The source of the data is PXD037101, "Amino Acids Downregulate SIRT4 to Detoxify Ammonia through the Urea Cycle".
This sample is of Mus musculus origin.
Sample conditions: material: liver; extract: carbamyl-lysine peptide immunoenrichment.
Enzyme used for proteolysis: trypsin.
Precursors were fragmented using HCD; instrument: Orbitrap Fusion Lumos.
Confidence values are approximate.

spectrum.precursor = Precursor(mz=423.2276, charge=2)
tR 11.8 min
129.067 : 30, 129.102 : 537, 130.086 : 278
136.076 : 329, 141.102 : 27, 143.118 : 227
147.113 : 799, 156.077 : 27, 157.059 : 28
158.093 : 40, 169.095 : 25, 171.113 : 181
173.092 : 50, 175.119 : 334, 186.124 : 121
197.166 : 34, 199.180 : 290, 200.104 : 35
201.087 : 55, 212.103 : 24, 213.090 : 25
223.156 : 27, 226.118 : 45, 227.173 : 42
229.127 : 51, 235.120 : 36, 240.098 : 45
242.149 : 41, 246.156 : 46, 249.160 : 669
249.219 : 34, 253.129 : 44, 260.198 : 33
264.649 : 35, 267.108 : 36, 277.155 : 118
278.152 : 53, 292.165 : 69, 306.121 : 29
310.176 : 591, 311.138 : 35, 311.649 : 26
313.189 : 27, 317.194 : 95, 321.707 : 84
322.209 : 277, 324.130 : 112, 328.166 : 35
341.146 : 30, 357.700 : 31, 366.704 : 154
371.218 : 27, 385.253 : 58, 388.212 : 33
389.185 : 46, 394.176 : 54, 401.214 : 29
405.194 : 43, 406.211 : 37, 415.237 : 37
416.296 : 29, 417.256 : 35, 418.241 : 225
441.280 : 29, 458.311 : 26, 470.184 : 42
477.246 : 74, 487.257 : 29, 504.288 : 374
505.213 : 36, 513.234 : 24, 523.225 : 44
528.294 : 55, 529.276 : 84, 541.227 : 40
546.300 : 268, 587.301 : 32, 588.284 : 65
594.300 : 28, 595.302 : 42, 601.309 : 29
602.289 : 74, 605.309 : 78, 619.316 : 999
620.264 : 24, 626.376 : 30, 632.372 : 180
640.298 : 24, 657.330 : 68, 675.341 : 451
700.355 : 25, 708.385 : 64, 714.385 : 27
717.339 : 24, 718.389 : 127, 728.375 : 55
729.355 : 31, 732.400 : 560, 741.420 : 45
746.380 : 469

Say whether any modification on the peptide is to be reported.
No modifications to list.

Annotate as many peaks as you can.
y1 +R 175.119 | y2 +A 246.156 | y3 +A 317.194 | y4 +T 418.241 | y5 +Q 546.300 | y6 +E 675.341 | y7 +A 746.380 | b2 +VA 171.113 | y1-NH3 158.093 | y2-NH3 229.127 | y4-NH3 401.214 | y5-H2O 528.294 | y5-NH3 529.276 | y5-H2O 2+ 264.649 | y6-H2O 657.330 | y7-H2O 728.375 | y7-NH3 729.355 | a2 143.118

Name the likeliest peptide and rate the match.
VAEQTAAR
Confidence: confident

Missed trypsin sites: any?
No site was missed.

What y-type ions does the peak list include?
y1, y2, y3, y4, y5, y6 and y7.